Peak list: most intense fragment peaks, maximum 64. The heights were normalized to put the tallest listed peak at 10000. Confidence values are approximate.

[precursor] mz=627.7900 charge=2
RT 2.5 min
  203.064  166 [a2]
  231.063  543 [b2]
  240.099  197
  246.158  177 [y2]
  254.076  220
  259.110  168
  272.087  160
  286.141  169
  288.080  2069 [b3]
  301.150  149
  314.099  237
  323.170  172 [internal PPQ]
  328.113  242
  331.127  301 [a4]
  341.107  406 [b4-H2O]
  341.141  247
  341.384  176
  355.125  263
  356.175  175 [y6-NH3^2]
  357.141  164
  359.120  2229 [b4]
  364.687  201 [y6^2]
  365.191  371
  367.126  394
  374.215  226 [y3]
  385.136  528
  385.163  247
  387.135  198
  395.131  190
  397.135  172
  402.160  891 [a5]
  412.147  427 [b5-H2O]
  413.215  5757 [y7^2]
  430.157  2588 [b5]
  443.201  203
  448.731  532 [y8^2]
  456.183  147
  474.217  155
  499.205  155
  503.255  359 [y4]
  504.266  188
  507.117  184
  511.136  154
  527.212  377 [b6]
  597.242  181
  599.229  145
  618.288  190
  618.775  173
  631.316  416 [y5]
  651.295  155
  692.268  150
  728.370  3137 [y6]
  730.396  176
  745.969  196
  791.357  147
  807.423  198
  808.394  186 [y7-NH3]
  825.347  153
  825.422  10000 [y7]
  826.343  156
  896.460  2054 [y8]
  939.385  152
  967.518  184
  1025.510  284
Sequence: DDGAAPPQEQAR
Assignment confidence: high, 99%
PTMs: none
Explained intensity: 80%
Bonds covered: 9 of 11
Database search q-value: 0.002
Taxon: Chaetomium globosum
Measured neutral mass: 1253.565 Da

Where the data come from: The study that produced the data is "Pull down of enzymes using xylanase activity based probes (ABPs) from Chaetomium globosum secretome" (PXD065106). The sample was obtained from Chaetomium globosum. Sample conditions: material: secretome; medium: Mandels medium with 10 g/L arabinoxylan; extract: streptavidin bead pull-down, tryptic digest. The protease used was trypsin. Data acquired on timsTOF HT.